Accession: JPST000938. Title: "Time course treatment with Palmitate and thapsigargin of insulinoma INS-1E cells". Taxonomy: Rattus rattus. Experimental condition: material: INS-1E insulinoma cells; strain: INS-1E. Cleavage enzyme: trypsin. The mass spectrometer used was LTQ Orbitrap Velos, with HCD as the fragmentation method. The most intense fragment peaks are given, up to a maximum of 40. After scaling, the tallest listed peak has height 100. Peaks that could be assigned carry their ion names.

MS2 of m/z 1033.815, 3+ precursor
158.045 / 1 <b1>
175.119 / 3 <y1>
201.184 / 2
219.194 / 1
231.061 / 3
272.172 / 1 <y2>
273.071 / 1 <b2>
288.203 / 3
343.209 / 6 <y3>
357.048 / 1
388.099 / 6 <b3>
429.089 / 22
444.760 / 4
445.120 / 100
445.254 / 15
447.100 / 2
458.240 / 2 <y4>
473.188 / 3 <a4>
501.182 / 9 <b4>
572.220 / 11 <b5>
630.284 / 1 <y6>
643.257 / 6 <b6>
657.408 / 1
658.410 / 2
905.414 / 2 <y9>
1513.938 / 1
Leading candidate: [Acetyl]-DDDIAALVVDNGSGM[Oxidation]C[Carbamidomethyl]K[iTRAQ8plex]AGFAGDDAPR
Match probability: 90%
Mods: acetylation on the N-terminus, oxidation on M15, carbamidomethylation on C16 and an iTRAQ 8-plex tag on K17
Elemental formula: C121[13C]7H203N36[15N]O48S2
Theoretical neutral mass: 3098.4228 Da
Matched intensity: 25%
Backbone bonds with an ion: 12 of 26
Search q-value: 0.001
Protein match: Actin, cytoplasmic 1 (Actb, P60711)
Protein positions: 2-28
Observed mass: 3098.423 Da